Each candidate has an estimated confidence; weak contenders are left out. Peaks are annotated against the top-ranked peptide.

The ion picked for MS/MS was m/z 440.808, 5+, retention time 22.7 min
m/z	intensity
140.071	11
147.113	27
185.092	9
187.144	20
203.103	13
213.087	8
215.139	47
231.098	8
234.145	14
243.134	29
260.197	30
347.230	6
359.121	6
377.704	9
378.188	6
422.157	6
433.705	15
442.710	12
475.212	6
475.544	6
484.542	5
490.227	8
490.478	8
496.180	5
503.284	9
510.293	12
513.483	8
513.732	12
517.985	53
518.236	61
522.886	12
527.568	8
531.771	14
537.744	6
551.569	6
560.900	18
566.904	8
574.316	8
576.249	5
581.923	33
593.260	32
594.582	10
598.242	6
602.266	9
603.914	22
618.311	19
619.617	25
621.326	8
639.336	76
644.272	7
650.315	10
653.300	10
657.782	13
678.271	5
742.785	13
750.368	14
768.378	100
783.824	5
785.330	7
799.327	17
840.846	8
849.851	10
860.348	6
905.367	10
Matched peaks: 147.11: y(1); 215.14: a(2); 243.13: b(2); 260.20: y(2); 359.12: DNE internal; 378.19: y(6)(2+); 433.71: y(7)-18(2+); 442.71: y(7)(2+); 496.18: EHDN internal; 503.28: y(4); 527.57: y(12)(3+); 581.92: y(13)(3+); 618.31: y(5); 619.62: y(14)(3+); 644.27: y(10)(2+); 653.30: y(15)(3+)
Peptide: IETLYRHC(+57.02)QDEHDNEIK [0.99]
Modifications: carbamidomethylation on C8
Molecular formula: C92H142N28O33S
Calculated mass: 2199.0015 Da
Backbone bonds with an ion: 11 of 16
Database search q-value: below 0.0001
Protein match: E3 SUMO-protein ligase ZNF451 (ZNF451, Q9Y4E5)
Protein positions: 648-664
Measured neutral mass: 2199.004 Da
Order not shown by the fragments: I1-E2, R6-H7, C8-D10, N14-E15
Looks chimeric with: IEEYISK (2+, m/z 441.23): 234.15: y(2); 347.23: y(3); 510.29: y(4); 639.34: y(5); 768.38: y(6)

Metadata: Organisms in this study: Homo sapiens and Mus musculus. The peptides result from digestion with trypsin. Instrument: Orbitrap Fusion Lumos, HCD.